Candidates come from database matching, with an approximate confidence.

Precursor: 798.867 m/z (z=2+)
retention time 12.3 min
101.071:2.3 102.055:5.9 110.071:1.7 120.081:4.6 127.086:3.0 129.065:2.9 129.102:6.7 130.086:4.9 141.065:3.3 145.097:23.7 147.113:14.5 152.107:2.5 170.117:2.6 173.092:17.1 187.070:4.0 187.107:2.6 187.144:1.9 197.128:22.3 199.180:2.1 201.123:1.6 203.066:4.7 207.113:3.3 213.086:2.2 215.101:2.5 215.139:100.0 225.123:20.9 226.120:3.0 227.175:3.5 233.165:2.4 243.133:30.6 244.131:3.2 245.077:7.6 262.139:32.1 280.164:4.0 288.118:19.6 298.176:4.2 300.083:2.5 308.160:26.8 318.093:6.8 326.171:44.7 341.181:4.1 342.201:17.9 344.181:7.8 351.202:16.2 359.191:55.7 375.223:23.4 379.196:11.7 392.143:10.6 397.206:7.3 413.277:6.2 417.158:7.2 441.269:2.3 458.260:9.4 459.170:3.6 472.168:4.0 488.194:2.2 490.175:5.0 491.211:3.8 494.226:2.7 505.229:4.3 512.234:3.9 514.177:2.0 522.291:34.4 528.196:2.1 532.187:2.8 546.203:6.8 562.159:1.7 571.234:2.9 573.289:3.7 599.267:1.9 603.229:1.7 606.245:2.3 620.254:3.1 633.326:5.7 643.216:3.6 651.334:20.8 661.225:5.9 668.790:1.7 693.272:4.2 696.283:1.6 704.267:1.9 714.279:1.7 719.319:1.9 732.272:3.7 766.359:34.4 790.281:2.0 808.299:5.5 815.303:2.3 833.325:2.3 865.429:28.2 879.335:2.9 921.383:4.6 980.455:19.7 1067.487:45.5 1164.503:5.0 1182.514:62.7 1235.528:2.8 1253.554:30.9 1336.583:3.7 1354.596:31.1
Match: ELTADSDVDEFLDK
ID confidence: high
Could also be: none
PTMs: none; Elemental formula: C68H105N15O29; Matched intensity: 71%; Bonds covered: 12 of 13; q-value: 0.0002; Measured neutral mass: 1595.719 Da
Peaks accounted for: a1 (102.055), imm F (120.081), y1-H2O (129.102), y1-NH3 (130.086), internal-TA-CO (145.097), y1 (147.113), internal-TA (173.092), internal-AD (187.070), internal-DV-CO (187.107), internal-DS (203.066), internal-DV (215.101), a2 (215.139), b2-H2O (225.123), b2 (243.133), y2-H2O (244.131), internal-DE (245.077), y2 (262.139), internal-TAD (288.118), internal-DSD-H2O (300.083), internal-DSD (318.093), b3-H2O (326.171), b3 (344.181), y3 (375.223), internal-DEF (392.143), b4-H2O (397.206), internal-DSDV (417.158), internal-DVDE (459.170), internal-VDEF (491.211), internal-DEFL (505.229), b5-H2O (512.234), y4 (522.291), b6-H2O (599.267), y5-H2O (633.326), y5 (651.334), y6 (766.359), y7 (865.429), y8 (980.455), y9 (1067.487), y10-H2O (1164.503), y10 (1182.514), y11 (1253.554), y12-H2O (1336.583), y12 (1354.596)

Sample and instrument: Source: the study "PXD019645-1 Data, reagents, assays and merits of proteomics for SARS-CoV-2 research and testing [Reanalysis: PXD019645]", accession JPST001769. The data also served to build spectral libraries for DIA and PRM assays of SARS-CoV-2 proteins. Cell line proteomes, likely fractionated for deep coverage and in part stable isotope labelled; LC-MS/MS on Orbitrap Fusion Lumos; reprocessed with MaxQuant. The protein sample was treated with trypsin for digestion. The data come from Orbitrap Fusion Lumos.